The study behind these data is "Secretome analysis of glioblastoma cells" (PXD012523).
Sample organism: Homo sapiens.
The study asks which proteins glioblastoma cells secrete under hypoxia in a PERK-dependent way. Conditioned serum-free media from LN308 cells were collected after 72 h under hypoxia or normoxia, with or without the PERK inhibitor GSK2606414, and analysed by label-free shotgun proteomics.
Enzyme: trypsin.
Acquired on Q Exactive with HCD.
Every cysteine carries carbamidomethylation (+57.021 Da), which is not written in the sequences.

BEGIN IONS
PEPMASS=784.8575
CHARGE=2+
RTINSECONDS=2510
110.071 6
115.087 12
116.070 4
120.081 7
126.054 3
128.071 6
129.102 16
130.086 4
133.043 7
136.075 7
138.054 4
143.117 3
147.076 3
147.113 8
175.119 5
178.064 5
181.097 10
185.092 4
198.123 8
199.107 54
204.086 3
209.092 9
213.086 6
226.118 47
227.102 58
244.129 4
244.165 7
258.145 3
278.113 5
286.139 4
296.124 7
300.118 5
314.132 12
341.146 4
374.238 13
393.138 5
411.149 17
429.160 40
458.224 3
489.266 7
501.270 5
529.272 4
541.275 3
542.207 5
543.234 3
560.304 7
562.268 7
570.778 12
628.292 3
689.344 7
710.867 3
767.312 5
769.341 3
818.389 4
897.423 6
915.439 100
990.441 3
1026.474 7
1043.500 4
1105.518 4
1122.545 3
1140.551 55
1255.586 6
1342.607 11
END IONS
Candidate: [Delta:H(2)C(2)]-EASDPQPEEADGGLK
Match probability: 85%
PTMs: an acetaldehyde adduct on the N-terminus; Monoisotopic mass: 1567.7002 Da; Mass error: +0.2 ppm; Backbone bonds with an ion: 11 of 14; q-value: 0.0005; Protein match: F-actin-capping protein subunit alpha-1 (CAPZA1, P52907); Taxon: Homo sapiens; Precursor neutral mass: 1567.700 Da
Fragment matches: y1 147.113, y4 374.238, y5 489.266, y6 560.304, y7 689.344, y8 818.389, y9 915.439, y9^2 458.224, y10 1043.500, y11 1140.551, y11^2 570.778, y12 1255.586, y12^2 628.292, y13 1342.607, b2 227.102, b3 314.132, b4 429.160, y1-18 129.102, y1-17 130.086, y9-18 897.423, y10-17 1026.474, y11-18 1122.545, y11-17^2 562.268, b2-18 209.092, b3-18 296.124, b4-18 411.149, a1 128.071, a2 199.107, a3 286.139, int. DP-28 185.092, int. PQ-28 198.123, int. DP 213.086, int. PQ 226.118, int. SDP 300.118, int. DPQ 341.146, int. PEEAD 542.207